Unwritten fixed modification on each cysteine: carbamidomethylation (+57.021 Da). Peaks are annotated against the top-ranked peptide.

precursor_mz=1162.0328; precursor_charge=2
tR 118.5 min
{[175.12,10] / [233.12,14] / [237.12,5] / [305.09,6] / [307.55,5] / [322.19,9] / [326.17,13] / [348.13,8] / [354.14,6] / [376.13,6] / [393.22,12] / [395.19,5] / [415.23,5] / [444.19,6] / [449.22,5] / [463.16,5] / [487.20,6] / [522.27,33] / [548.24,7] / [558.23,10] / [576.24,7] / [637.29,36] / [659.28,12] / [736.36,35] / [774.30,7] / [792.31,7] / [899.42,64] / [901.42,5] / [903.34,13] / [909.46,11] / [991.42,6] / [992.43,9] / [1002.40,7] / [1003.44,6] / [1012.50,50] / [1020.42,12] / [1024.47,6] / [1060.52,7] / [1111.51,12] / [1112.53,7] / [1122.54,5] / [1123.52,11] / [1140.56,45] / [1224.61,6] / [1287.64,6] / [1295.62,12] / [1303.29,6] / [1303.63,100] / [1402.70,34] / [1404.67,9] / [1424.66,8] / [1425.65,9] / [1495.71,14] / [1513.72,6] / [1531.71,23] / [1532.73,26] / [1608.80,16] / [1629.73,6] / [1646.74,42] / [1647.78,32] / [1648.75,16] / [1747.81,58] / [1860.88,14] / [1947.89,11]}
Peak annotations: 175.12 -> y1, 322.19 -> y2, 393.22 -> y3, 522.27 -> y4, 637.29 -> y5, 736.36 -> y6, 899.42 -> y7, 1012.50 -> y8, 1140.56 -> y9, 1303.63 -> y10, 1402.70 -> y11, 1531.71 -> y12, 1646.74 -> y13, 1747.81 -> y14, 1860.88 -> y15, 376.13 -> b4, 463.16 -> b5, 576.24 -> b6, 792.31 -> b8, 1020.42 -> b10, 1122.54 -> y9-H2O, 1123.52 -> y9-NH3, 1513.72 -> y12-H2O, 1629.73 -> y13-NH3, 558.23 -> b6-H2O, 659.28 -> b7-H2O, 774.30 -> b8-H2O, 903.34 -> b9-H2O, 1002.40 -> b10-H2O, 348.13 -> a4, 548.24 -> a6, 992.43 -> a10, 305.09 -> int. SGC
Proposed peptides:
1. ASGCSLTDEVYQLYVDEAFR, near certain
Mods: only the fixed ones
Formula: C101H151N25O36S
Calculated monoisotopic mass: 2322.0474 Da
Mass error: +1.6 ppm
Share of listed intensity explained: 70%
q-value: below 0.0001
Species: Bacillus atrophaeus
Measured neutral mass: 2322.051 Da
Residues whose order the peaks leave open: A1-C4

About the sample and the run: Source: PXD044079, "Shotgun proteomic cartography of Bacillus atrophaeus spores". The specimen is from Bacillus atrophaeus ATCC 9372. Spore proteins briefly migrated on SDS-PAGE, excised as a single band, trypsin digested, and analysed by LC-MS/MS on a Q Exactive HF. Digest: trypsin. The instrument was Q Exactive HF.